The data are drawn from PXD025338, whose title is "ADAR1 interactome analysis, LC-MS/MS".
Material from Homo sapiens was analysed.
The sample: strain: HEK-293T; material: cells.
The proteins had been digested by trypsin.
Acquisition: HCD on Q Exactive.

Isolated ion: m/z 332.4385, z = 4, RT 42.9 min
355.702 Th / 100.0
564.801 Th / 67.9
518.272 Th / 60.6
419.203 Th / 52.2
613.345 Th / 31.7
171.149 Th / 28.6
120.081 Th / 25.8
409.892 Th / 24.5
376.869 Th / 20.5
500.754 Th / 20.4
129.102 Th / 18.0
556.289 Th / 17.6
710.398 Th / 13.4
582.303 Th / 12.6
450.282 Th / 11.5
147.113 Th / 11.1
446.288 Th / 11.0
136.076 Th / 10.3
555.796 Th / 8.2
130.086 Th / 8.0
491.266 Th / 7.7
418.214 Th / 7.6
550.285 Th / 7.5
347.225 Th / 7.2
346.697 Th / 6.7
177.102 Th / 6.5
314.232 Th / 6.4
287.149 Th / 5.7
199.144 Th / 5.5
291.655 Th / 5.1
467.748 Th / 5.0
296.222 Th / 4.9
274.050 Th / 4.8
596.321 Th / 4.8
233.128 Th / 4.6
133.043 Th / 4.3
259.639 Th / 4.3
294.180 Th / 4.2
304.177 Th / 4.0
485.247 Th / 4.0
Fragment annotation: 147.113 [y1]; 294.180 [y2]; 450.282 [y3]; 613.345 [y4]; 710.398 [y5]; 355.702 [y5²⁺]; 491.266 [y7²⁺]; 564.801 [y8²⁺]; 376.869 [y8³⁺]; 409.892 [y9³⁺]; 199.144 [b2]; 129.102 [y1-H2O]; 130.086 [y1-NH3]; 596.321 [y4-NH3]; 555.796 [y8-H2O²⁺]; 556.289 [y8-NH3²⁺]; 582.303 [b9-NH3²⁺]; 171.149 [a2]; 304.177 [int. FR]; 419.203 [int. FRD]; 518.272 [int. VFRD]; 120.081 [Imm-F]; 136.076 [Imm-Y]
Call: VVFRDPYRFK
Estimated probability: 99%
Formula: C64H95N17O14
Theoretical neutral mass: 1325.7244 Da
Matched intensity: 83%
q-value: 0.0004
Neutral mass: 1325.725 Da